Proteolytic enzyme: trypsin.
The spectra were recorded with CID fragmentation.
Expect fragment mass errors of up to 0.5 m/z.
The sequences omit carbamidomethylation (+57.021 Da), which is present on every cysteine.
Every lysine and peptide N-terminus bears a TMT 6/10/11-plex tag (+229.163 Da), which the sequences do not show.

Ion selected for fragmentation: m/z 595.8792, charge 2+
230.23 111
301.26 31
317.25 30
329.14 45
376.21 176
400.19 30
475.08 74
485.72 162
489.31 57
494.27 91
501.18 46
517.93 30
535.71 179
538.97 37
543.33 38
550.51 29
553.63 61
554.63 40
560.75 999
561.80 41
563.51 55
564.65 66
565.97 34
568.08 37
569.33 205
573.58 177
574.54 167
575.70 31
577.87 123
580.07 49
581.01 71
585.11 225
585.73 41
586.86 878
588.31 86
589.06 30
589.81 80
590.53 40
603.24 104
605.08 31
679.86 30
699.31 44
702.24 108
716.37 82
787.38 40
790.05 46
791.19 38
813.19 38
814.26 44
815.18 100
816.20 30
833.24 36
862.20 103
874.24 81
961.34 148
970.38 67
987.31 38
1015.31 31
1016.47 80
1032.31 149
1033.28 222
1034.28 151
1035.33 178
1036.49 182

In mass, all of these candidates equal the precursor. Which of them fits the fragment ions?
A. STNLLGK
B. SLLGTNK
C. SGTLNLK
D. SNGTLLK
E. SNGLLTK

C, namely SGTLNLK. For the b and y ions, the match counts are 4 for A, 5 for B, 10 for C, 7 for D and 5 for E.

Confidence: 0.95
Peak assignments: 376.21 y1; 489.31 y2; 603.24 y3; 716.37 y4; 874.24 y6; 317.25 b1; 475.08 b3; 588.31 b4; 702.24 b5; 815.18 b6; 585.11 y3-H2O; 699.31 y4-NH3; 787.38 a6; 586.86 p-H2O^2; 816.20 b6 13C